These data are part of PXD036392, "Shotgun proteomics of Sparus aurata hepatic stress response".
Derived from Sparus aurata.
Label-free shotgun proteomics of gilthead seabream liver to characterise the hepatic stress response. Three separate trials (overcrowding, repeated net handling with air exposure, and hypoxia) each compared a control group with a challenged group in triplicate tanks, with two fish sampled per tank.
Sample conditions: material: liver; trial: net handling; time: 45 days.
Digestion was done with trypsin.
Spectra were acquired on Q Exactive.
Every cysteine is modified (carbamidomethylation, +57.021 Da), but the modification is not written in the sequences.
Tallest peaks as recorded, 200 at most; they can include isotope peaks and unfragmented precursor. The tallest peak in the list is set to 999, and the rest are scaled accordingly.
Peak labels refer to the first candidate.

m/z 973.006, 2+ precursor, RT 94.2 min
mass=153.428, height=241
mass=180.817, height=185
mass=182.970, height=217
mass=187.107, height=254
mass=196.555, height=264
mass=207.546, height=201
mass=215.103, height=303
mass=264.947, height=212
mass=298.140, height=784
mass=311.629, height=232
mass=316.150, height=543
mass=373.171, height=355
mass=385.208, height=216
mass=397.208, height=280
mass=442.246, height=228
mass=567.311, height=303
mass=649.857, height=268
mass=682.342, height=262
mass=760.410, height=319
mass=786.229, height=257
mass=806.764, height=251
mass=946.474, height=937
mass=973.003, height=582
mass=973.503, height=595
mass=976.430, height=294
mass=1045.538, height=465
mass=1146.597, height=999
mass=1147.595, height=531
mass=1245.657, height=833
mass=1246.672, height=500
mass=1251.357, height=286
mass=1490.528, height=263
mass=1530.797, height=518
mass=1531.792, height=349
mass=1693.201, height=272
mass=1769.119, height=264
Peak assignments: a2 (187.107); b2 (215.103); b3-H2O (298.140); b3 (316.150); int. TVGD (373.171); int. VGDI (385.208); b4-H2O (397.208); b7-H2O (682.342); y6 (760.410); y8 (946.474); prec++ (973.003); prec++ isotope (973.503); y9 (1045.538); y10 (1146.597); y10 isotope (1147.595); y11 (1245.657); y14 (1530.797); y14 isotope (1531.792)
Match: DVTVGDIVTVGECRPLSK (0.90)
Mods: only the fixed ones | Chemical formula: C82H141N23O29S | Calculated monoisotopic mass: 1943.9986 Da | Backbone bonds with an ion: 8 of 17 | Stretches of unproven order: D1-V2, G5-I7, G11-E12, C13-K18